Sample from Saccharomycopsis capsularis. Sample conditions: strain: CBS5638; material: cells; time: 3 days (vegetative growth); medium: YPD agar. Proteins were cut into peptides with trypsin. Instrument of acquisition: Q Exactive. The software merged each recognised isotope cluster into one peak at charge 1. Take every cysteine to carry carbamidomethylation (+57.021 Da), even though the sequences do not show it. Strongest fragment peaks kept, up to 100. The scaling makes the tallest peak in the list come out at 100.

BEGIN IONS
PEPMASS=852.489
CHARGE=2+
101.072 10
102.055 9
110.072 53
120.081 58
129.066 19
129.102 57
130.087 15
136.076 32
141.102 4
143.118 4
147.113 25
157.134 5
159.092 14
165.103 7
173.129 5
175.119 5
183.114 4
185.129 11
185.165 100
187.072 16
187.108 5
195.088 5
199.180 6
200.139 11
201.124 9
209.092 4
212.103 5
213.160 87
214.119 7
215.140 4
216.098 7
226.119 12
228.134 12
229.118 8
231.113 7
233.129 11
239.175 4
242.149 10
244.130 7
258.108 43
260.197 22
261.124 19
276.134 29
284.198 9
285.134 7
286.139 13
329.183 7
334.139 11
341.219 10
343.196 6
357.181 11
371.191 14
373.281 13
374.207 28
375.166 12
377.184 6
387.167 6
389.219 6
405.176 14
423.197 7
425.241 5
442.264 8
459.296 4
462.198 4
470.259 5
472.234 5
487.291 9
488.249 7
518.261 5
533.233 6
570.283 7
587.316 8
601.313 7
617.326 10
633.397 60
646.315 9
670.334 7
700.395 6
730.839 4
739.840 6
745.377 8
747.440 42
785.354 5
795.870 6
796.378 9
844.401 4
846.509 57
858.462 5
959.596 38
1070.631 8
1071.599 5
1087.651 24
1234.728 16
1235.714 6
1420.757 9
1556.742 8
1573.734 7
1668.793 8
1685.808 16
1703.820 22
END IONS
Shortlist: {"VLAGEFQIVNPYLLK": "99%"}
Modified residues: none | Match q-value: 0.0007 | Source protein: Ribonucleoside-diphosphate reductase (DASC09_063930, A0AAV5QWH6) | Residues: 632-646 | Order taken from the database: V1-L2, P11-Y12
Ion assignments:
- y(1), 147.113
- y(2), 260.197
- y(3), 373.281
- y(5), 633.397
- y(6), 747.440
- y(7), 846.509
- y(8), 959.596
- y(9), 1087.651
- y(10), 1234.728
- b(2), 213.160
- b(3), 284.198
- b(4), 341.219
- b(5), 470.259
- b(6), 617.326
- b(7), 745.377
- b(8), 858.462
- b(10), 1071.599
- y(1)-H2O, 129.102
- y(1)-NH3, 130.087
- y(9)-NH3, 1070.631
- a(2), 185.165
- a(5), 442.264
- AG internal, 129.066
- LA-CO internal, 157.134
- LA internal, 185.129
- GE internal, 187.072
- NP internal, 212.103
- VN internal, 214.119
- PY-CO internal, 233.129
- QI internal, 242.149
- AGE internal, 258.108
- PY internal, 261.124
- FQ internal, 276.134
- GEF internal, 334.139
- LAGE internal, 371.191
- PYL internal, 374.207
- NPY internal, 375.166
- EFQ-H2O internal, 387.167
- FQI internal, 389.219
- EFQ internal, 405.176
- GEFQ internal, 462.198
- PYLL internal, 487.291
- NPYL internal, 488.249
- EFQI internal, 518.261
- immonium Q, 101.072
- immonium E, 102.055
- immonium F, 120.081
- immonium Y, 136.076